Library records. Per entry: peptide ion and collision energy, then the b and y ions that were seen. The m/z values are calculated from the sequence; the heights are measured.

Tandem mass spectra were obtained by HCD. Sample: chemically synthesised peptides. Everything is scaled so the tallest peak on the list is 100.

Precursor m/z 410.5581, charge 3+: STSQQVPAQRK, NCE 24
(147.113,2) (y(1)); (189.087,17) (b(2)); (300.185,13) (y(5)++); (349.719,2) (y(6)++); (404.178,1) (b(4)); (413.748,5) (y(7)++);
(431.272,1) (y(3)); (477.778,7) (y(8)++); (502.310,4) (y(4)); (521.294,100) (y(9)++); (532.236,7) (b(5)); (571.817,12) (y(10)++);
(599.362,55) (y(5)); (698.431,5) (y(6)); (826.489,5) (y(7))

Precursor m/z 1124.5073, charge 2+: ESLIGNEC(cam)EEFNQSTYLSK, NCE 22
(147.113,15) (y(1)); (217.082,4) (b(2)); (234.145,76) (y(2)); (330.166,70) (b(3)); (347.229,74) (y(3)); (443.250,48) (b(4));
(500.271,11) (b(5)); (510.292,52) (y(4)); (611.340,33) (y(5)); (614.314,13) (b(6)); (698.372,57) (y(6)); (743.357,22) (b(7));
(826.430,28) (y(7)); (874.875,7) (y(14)++); (903.388,70) (b(8)); (940.473,63) (y(8)); (959.928,100) (y(16)++); (1016.470,50) (y(17)++);
(1032.430,17) (b(9)); (1059.986,7) (y(18)++); (1087.542,57) (y(9)); (1161.473,17) (b(10)); (1216.584,41) (y(10)); (1308.541,13) (b(11));
(1345.627,26) (y(11)); (1422.584,7) (b(12)); (1505.658,57) (y(12)); (1550.643,11) (b(13)); (1634.700,24) (y(13)); (1637.675,4) (b(14));
(1738.722,4) (b(15)); (1748.743,15) (y(14)); (1805.765,78) (y(15)); (1901.786,4) (b(16)); (1918.849,4) (y(16))

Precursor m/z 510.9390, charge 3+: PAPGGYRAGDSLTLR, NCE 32
(169.097,11) (b(2)); (175.119,3) (y(1)); (589.367,6) (y(5)); (604.823,4) (y(11)++); (633.333,30) (y(12)++); (681.860,100) (y(13)++);
(717.378,17) (y(14)++)

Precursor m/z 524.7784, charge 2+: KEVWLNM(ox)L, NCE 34
(132.102,100) (y(1)); (258.145,34) (b(2)); (279.137,84) (y(2)); (328.692,10) (b(5)++); (357.213,92) (b(3)); (385.713,16) (b(6)++);
(393.180,56) (y(3)); (459.231,50) (b(7)++); (506.264,11) (y(4)); (543.293,55) (b(4)); (656.377,68) (b(5)); (692.344,13) (y(5));
(770.420,79) (b(6)); (917.455,24) (b(7))

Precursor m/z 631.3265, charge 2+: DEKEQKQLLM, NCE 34
(150.058,100) (y(1)); (245.077,46) (b(2)); (263.142,75) (y(2)); (373.172,11) (b(3)); (443.717,34) (b(7)++); (445.244,10) (y(7)++);
(500.259,48) (b(8)++); (502.214,30) (b(4)); (504.285,10) (y(4)); (509.292,28) (y(8)++); (556.801,19) (b(9)++); (573.813,18) (y(9)++);
(630.273,32) (b(5)); (632.380,17) (y(5)); (758.368,28) (b(6)); (886.427,27) (b(7)); (889.481,24) (y(7)); (999.511,39) (b(8))

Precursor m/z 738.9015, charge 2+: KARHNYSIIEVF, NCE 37
(166.086,35) (y(1)); (265.155,21) (y(2)); (356.240,7) (b(3)); (385.706,18) (b(6)++); (429.222,96) (b(7)++); (485.764,100) (b(8)++);
(493.299,7) (b(4)); (542.307,35) (b(9)++); (606.828,26) (b(10)++); (607.342,20) (b(5)); (656.362,3) (b(11)++); (770.406,9) (b(6));
(857.438,21) (b(7)); (970.522,37) (b(8)); (1083.606,12) (b(9)); (1212.648,30) (b(10)); (1311.717,2) (b(11))

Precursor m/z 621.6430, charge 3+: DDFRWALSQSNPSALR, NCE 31
(175.119,7) (y(1)); (231.061,3) (b(2)); (272.166,28) (y(5)++); (288.203,3) (y(2)); (329.188,3) (y(6)++); (359.240,5) (y(3));
(396.177,6) (b(6)++); (446.272,13) (y(4)); (452.719,5) (b(7)++); (496.235,6) (b(8)++); (534.231,6) (b(4)); (543.325,100) (y(5));
(560.265,1) (b(9)++); (603.781,3) (b(10)++); (657.368,20) (y(6)); (720.310,4) (b(5)); (743.400,2) (y(13)++); (744.400,33) (y(7));
(791.347,30) (b(6)); (816.934,2) (y(14)++); (872.458,6) (y(8)); (904.431,26) (b(7)); (959.490,8) (y(9)); (991.463,9) (b(8));
(1119.522,4) (b(9)); (1206.554,2) (b(10)); (1320.597,3) (b(11))

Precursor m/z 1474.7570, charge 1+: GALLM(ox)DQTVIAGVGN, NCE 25
(502.269,13) (b(5)); (617.296,12) (b(6)); (745.355,22) (b(7)); (846.403,20) (b(8)); (945.471,91) (b(9)); (1058.555,100) (b(10));
(1129.592,70) (b(11)); (1186.614,34) (b(12)); (1285.682,55) (b(13)); (1342.703,11) (b(14))

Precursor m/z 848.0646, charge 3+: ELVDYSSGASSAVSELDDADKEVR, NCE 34
(175.119,18) (y(1)); (243.134,75) (b(2)); (274.187,34) (y(2)); (342.202,5) (b(3)); (403.230,12) (y(3)); (416.712,2) (y(7)++);
(457.229,9) (b(4)); (474.225,2) (y(8)++); (530.767,4) (y(9)++); (531.325,54) (y(4)); (595.288,3) (y(10)++); (620.293,4) (b(5));
(638.804,12) (y(11)++); (646.352,11) (y(5)); (688.339,10) (y(12)++); (717.389,39) (y(6)); (723.857,5) (y(13)++); (767.373,6) (y(14)++);
(810.889,13) (y(15)++); (832.416,39) (y(7)); (846.408,4) (y(16)++); (874.919,9) (y(17)++); (918.435,12) (y(18)++); (947.443,35) (y(8));
(961.951,15) (y(19)++); (1043.482,8) (y(20)++); (1060.527,36) (y(9)); (1100.996,8) (y(21)++); (1150.530,3) (y(22)++); (1189.570,24) (y(10));
(1276.602,100) (y(11)); (1375.670,38) (y(12)); (1446.707,18) (y(13)); (1533.739,14) (y(14)); (1620.771,14) (y(15)); (1691.808,1) (y(16));
(1748.830,2) (y(17))

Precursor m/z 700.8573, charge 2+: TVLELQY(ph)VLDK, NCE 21
(147.113,3) (y(1)); (201.123,31) (b(2)); (262.140,11) (y(2)); (314.207,17) (b(3)); (375.224,6) (y(3)); (443.250,19) (b(4));
(474.292,5) (y(4)); (479.736,3) (y(7)++); (544.257,2) (y(8)++); (556.334,9) (b(5)); (600.799,100) (y(9)++); (650.333,4) (y(10)++);
(684.393,5) (b(6)); (717.322,15) (y(5)); (845.380,23) (y(6)); (927.422,3) (b(7)); (958.465,31) (y(7)); (1026.491,5) (b(8));
(1087.507,26) (y(8)); (1139.575,5) (b(9)); (1200.591,35) (y(9)); (1254.602,4) (b(10))

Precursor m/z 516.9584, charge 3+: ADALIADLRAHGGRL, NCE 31
(187.071,14) (b(2)); (258.108,32) (b(3)); (371.193,12) (b(4)); (383.725,4) (y(7)++); (440.267,41) (y(8)++); (484.277,2) (b(5));
(497.781,11) (y(9)++); (533.299,71) (y(10)++); (589.841,100) (y(11)++); (610.342,1) (y(6)); (646.383,32) (y(12)++); (681.902,29) (y(13)++);
(739.415,10) (y(14)++)

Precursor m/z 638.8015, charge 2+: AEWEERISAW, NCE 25
(201.087,43) (b(2)); (205.097,89) (y(1)); (276.134,43) (y(2)); (363.166,9) (y(3)); (387.166,11) (b(3)); (401.180,2) (b(6)++);
(457.722,3) (b(7)++); (476.250,4) (y(4)); (501.238,5) (b(8)++); (516.209,8) (b(4)); (536.757,5) (b(9)++); (538.762,74) (y(8)++);
(603.283,4) (y(9)++); (632.352,14) (y(5)); (761.394,40) (y(6)); (801.353,19) (b(6)); (890.437,64) (y(7)); (914.437,31) (b(7));
(1001.469,41) (b(8)); (1072.506,100) (b(9)); (1076.516,90) (y(8))